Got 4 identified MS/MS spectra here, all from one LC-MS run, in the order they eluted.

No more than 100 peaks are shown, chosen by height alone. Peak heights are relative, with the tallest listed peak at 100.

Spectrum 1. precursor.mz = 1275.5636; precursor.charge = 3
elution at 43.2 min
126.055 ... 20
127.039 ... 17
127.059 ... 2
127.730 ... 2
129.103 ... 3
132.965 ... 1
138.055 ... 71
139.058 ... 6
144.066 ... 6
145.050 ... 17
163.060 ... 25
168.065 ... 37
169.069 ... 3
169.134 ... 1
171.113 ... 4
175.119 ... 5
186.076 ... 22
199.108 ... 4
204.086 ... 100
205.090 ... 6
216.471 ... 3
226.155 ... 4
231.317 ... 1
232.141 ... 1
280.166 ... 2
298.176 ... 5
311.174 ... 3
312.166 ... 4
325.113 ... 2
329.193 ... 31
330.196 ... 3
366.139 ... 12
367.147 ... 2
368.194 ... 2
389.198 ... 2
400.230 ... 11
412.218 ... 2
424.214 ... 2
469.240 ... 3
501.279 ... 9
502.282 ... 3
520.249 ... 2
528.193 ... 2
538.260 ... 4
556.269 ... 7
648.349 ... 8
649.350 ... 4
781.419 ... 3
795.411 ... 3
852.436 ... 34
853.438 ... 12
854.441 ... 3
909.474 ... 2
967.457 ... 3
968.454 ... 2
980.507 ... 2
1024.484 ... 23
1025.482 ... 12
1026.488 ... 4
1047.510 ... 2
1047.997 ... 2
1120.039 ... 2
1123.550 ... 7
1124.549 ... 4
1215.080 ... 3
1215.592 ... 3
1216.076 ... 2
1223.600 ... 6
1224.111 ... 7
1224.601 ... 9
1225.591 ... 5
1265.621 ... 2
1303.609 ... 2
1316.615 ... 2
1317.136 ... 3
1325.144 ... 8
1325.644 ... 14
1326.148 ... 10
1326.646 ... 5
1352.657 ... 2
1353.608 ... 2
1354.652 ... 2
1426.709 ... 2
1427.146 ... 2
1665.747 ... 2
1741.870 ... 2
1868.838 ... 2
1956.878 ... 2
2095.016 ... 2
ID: TPVNGSPKQANQTVGDGFFTAPGR plus an N-glycan of composition HexNAc2Hex6 (+1378.476 Da), site not determined (probable)
Assignments:
ox HexNAc fragment	138.06
ox HexNAc fragment 13C	139.06
ox HexNAc fragment	144.07
ox HexNAc-2H2O	168.07
ox HexNAc-2H2O 13C	169.07
a2	171.11
y1	175.12
ox HexNAc-H2O	186.08
b2	199.11
ox HexNAc	204.09
ox HexNAc 13C	205.09
internal-PK	226.16
y2	232.14
b3-18	280.17
b3	298.18
internal-PVN	311.17
y3-17	312.17
y3	329.19
y3 13C	330.20
ox HexHexNAc	366.14
internal-PVNG	368.19
y4	400.23
b4	412.22
b5	469.24
y5	501.28
y5 13C	502.28
ox Hex2HexNAc	528.19
b6-18	538.26
b6	556.27
y6	648.35
y6 13C	649.35
b8	781.42
y7	795.41
y8	852.44
y8 13C	853.44
y8 13C2	854.44
b9	909.47
y9	967.46
y9 13C	968.45
b10	980.51
y10	1024.48
y10 13C	1025.48
y10 13C2	1026.49
y11	1123.55
y11 13C	1124.55
Y0^2+	1223.60
Y0^2+ 13C	1224.11
Y1^2+	1325.14
Y1^2+ 13C	1325.64
Y1^2+ 13C2	1326.15
Y1^2+ 13C3	1326.65
y13	1352.66

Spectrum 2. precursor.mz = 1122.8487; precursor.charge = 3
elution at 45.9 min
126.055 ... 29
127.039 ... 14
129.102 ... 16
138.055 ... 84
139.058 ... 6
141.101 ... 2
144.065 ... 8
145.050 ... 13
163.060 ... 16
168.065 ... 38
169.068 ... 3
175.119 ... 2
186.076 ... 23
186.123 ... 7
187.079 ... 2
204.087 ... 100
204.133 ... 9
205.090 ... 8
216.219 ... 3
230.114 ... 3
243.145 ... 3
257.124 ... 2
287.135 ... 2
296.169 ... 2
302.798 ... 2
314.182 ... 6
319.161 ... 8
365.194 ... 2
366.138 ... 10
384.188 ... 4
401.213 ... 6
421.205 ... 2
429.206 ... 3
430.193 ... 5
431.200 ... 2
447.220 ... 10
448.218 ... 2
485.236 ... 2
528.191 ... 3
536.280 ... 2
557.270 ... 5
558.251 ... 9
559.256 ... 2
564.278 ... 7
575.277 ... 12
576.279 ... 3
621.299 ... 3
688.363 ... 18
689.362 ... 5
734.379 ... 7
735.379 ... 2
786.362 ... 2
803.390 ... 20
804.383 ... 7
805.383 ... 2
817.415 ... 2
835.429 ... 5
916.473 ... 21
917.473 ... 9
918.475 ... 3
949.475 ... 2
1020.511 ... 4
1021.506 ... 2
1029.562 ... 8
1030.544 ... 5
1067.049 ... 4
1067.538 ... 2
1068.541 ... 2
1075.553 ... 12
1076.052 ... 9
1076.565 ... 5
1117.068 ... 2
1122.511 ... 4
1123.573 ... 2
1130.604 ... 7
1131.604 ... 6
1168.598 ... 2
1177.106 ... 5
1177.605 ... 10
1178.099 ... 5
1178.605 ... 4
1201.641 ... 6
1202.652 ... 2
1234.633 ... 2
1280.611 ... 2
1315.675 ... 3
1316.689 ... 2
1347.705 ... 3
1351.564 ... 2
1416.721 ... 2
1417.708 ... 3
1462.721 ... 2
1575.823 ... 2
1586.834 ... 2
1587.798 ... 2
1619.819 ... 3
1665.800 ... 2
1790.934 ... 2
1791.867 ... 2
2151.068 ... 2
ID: AGGKSYGLTN[Glycan:HexNAc2Hex5]ATIIDIQQDGK (probable)
Assignments:
y1-18	129.10
ox HexNAc fragment	138.06
ox HexNAc fragment 13C	139.06
ox HexNAc fragment	144.07
ox HexNAc-2H2O	168.07
ox HexNAc-2H2O 13C	169.07
ox HexNAc-H2O	186.08
y2-18	186.12
ox HexNAc-H2O 13C	187.08
ox HexNAc	204.09
y2	204.13
ox HexNAc 13C	205.09
internal-GGK	243.15
internal-QQ	257.12
internal-TNA	287.14
b4-18	296.17
b4	314.18
y3	319.16
ox HexHexNAc	366.14
b5-17	384.19
b5	401.21
internal-SYGL	421.21
y4-18	429.21
y4-17	430.19
y4-17 13C	431.20
y4	447.22
internal-DIQQ	485.24
ox Hex2HexNAc	528.19
a6	536.28
y5-18	557.27
y5-17	558.25
y5-17 13C	559.26
b6	564.28
y5	575.28
y5 13C	576.28
b7	621.30
y6	688.36
y6 13C	689.36
b8	734.38
b8 13C	735.38
y7-17	786.36
y7	803.39
b9-18	817.42
b9	835.43
y8	916.47
y8 13C	917.47
y8 13C2	918.48
b10	949.48
b11	1020.51
b11 13C	1021.51
y9	1029.56
Y0^2+	1075.55
Y0^2+ 13C	1076.05
y10	1130.60
y10 13C	1131.60
Y1^2+	1177.11
Y1^2+ 13C	1177.61
Y1^2+ 13C2	1178.10
Y1^2+ 13C3	1178.61
y11	1201.64
y11 13C	1202.65
b13	1234.63
y12	1315.68
y12 13C	1316.69
y13	1416.72
b16	1575.82
y15	1586.83

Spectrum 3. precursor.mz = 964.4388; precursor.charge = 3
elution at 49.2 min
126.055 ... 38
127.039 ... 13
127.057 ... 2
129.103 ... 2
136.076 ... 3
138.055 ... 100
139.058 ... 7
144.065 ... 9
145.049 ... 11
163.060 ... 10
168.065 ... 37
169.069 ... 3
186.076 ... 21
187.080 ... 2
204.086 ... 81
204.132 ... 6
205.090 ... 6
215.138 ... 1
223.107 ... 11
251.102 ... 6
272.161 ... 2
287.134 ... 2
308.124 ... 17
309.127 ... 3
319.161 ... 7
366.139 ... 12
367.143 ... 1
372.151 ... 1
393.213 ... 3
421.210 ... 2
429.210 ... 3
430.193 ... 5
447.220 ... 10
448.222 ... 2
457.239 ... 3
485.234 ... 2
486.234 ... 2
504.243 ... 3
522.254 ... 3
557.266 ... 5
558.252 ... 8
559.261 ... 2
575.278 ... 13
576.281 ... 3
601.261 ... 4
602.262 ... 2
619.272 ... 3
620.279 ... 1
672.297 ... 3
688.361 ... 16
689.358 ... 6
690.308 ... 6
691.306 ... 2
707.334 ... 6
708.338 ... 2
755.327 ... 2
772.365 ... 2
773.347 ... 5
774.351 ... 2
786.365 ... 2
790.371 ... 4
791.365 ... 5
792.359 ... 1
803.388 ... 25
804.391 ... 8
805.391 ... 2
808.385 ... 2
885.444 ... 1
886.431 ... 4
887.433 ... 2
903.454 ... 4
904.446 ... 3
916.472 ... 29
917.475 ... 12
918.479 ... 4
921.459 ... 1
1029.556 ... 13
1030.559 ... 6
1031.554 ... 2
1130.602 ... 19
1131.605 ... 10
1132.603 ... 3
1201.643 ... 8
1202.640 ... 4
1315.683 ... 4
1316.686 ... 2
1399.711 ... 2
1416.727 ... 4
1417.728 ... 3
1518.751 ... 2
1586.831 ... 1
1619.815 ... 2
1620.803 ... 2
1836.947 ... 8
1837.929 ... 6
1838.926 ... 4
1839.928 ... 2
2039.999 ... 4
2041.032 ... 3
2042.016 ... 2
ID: SYGLTN[Glycan:HexNAc2Hex4]ATIIDIQQDGK (probable)
Assignments:
y1-18	129.10
imm(Y)	136.08
ox HexNAc fragment	138.06
ox HexNAc fragment 13C	139.06
ox HexNAc fragment	144.07
ox HexNAc-2H2O	168.07
ox HexNAc-2H2O 13C	169.07
ox HexNAc-H2O	186.08
ox HexNAc-H2O 13C	187.08
ox HexNAc	204.09
y2	204.13
ox HexNAc 13C	205.09
internal-LT	215.14
a2	223.11
b2	251.10
internal-GLT	272.16
internal-TNA	287.13
b3	308.12
b3 13C	309.13
y3	319.16
ox HexHexNAc	366.14
ox HexHexNAc 13C	367.14
internal-QQD	372.15
a4	393.21
b4	421.21
y4-18	429.21
y4-17	430.19
y4	447.22
y4 13C	448.22
internal-DIQQ	485.23
b5-18	504.24
b5	522.25
y5-18	557.27
y5-17	558.25
y5	575.28
y5 13C	576.28
b6-17	619.27
b6-17 13C	620.28
y6	688.36
b7-17	690.31
b7-17 13C	691.31
b7	707.33
b7 13C	708.34
y7-17	786.37
b8-18	790.37
y7	803.39
y7 13C	804.39
y7 13C2	805.39
b8	808.39
b9-18	903.45
y8	916.47
y8 13C	917.48
y8 13C2	918.48
b9	921.46
y9	1029.56
y9 13C	1030.56
y9 13C2	1031.55
y10	1130.60
y10 13C	1131.61
y10 13C2	1132.60
y11	1201.64
y11 13C	1202.64
y12	1315.68
y12 13C	1316.69
y13-17	1399.71
y13	1416.73
y13 13C	1417.73
y15	1586.83
Y0	1836.95
Y1	2040.00

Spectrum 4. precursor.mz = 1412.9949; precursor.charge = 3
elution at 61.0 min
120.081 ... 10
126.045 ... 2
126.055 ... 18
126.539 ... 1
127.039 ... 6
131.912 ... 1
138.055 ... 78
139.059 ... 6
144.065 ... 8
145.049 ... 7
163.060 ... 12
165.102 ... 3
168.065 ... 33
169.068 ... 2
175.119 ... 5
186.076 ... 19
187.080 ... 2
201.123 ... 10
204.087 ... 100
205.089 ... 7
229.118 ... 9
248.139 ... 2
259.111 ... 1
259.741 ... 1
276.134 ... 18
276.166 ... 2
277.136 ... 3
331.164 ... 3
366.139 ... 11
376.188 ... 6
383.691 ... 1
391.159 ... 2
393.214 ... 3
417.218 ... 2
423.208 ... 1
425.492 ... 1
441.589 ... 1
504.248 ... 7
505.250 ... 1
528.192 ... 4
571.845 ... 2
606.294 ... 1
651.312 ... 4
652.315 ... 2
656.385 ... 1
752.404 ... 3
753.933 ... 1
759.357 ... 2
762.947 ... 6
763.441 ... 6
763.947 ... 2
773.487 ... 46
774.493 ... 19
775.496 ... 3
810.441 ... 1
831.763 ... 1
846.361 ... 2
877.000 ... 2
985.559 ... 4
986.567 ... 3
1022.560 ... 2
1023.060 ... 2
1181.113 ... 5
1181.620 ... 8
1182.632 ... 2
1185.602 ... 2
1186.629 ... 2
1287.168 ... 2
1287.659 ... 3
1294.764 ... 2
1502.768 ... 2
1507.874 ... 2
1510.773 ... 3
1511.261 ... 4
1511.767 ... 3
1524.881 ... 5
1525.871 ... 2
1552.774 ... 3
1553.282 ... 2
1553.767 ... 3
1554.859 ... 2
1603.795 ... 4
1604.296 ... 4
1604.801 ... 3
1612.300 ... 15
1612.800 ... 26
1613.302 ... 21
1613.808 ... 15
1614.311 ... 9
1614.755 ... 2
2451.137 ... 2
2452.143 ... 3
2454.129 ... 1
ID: DIFQFPDN[Glycan:HexNAc2Hex5]GSFIDNVAVRPDGTLLLTR (probable)
Assignments:
imm(F)	120.08
ox HexNAc fragment	138.06
ox HexNAc fragment 13C	139.06
ox HexNAc fragment	144.07
ox HexNAc-2H2O	168.07
ox HexNAc-2H2O 13C	169.07
y1	175.12
ox HexNAc-H2O	186.08
ox HexNAc-H2O 13C	187.08
a2	201.12
ox HexNAc	204.09
ox HexNAc 13C	205.09
b2	229.12
internal-FQ-28	248.14
internal-FQ	276.13
y2	276.17
internal-FQ 13C	277.14
ox HexHexNAc	366.14
b3	376.19
b4	504.25
b4 13C	505.25
ox Hex2HexNAc	528.19
b5	651.31
b5 13C	652.32
y12^2+	656.39
y14-18^2+	753.93
y14^2+	762.95
y7	773.49
y7 13C	774.49
y7 13C2	775.50
b7-17	846.36
y16^2+	877.00
y9	985.56
y9 13C	986.57
y19^2+	1022.56
y19^2+ 13C	1023.06
y22^2+	1185.60
y12-17	1294.76
y14-17	1507.87
Y0^2+	1510.77
Y0^2+ 13C	1511.26
Y0^2+ 13C2	1511.77
y14	1524.88
y14 13C	1525.87
Y1^2+	1612.30
Y1^2+ 13C	1612.80
Y1^2+ 13C2	1613.30
Y1^2+ 13C3	1613.81

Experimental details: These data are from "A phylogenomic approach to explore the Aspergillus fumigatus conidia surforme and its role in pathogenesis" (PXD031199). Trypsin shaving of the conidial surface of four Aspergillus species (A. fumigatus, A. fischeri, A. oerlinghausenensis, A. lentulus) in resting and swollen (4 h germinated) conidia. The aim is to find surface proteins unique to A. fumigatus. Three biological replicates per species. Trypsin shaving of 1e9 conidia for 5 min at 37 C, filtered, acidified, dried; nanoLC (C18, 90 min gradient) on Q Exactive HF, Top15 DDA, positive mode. Sample details: material: conidial surface peptides (trypsin shaving); medium: potato dextrose agar. Digestion was done with trypsin. Instrument of acquisition: Q Exactive HF.